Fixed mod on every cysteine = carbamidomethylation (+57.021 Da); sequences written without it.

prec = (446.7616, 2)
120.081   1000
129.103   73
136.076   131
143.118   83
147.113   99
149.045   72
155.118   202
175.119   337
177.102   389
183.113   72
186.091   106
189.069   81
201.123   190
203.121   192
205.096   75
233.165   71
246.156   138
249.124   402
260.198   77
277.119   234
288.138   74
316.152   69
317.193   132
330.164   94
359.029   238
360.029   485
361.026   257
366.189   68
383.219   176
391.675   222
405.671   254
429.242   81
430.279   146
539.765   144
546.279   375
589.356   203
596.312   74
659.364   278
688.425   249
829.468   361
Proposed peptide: GFVTDLLK - toss-up
Measured neutral mass: 891.509 Da
Assignments: 120.081 is F immonium, 177.102 is a2, 688.425 is y6, 589.356 is y5, 147.113 is y1, 330.164 is internal TDL, 260.198 is y2, 205.096 is b2, 129.103 is y1-H2O, 316.152 is internal VTD

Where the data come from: This one is from Moorella thermoacetica ATCC 39073. Experimental condition: strain: ATCC 39073. Enzyme: trypsin. Note that the data were acquired on Orbitrap Fusion Lumos with HCD fragmentation.